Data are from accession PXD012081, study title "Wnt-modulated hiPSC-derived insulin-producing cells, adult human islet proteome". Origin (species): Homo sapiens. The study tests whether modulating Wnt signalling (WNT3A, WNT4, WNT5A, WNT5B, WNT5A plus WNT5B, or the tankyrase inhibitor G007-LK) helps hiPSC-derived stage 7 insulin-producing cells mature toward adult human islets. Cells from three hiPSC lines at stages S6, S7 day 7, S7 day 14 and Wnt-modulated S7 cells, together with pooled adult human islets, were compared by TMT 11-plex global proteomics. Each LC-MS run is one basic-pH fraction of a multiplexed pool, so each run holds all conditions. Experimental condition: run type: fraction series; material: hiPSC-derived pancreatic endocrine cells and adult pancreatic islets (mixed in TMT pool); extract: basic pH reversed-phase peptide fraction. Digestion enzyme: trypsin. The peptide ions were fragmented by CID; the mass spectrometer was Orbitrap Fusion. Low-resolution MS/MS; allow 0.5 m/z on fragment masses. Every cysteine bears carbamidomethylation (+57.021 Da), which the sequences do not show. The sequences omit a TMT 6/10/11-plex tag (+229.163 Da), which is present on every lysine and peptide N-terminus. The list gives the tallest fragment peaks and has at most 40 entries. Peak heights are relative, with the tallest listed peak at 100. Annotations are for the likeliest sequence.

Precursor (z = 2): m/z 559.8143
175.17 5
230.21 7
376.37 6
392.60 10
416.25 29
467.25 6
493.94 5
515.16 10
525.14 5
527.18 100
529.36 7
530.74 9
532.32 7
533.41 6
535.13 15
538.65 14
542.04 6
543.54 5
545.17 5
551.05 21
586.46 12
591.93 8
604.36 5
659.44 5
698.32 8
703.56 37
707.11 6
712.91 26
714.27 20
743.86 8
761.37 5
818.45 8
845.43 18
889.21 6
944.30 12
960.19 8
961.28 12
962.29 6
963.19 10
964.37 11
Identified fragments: 175.17 = y1+ +R, 604.36 = y5+, 703.56 = y6+ +V, 818.45 = y7+ +D, 416.25 = b2+ +AD, 515.16 = b3+ +V, 586.46 = b4+ +A, 714.27 = b5+ +Q, 845.43 = b6+ +M, 944.30 = b7+ +V, 551.05 = precursor-H2O++
Possible sequences:
1) ADVAQMVR	confident
PTMs: only the fixed ones | Elemental formula: C44[13C]4H84N13[15N]O14S | Monoisotopic mass: 1117.6117 Da | Mass error: +2.1 ppm | Explained intensity: 35% | Cleavages seen: 7 of 7 | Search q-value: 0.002 | Taxon: Homo sapiens | Neutral mass: 1117.614 Da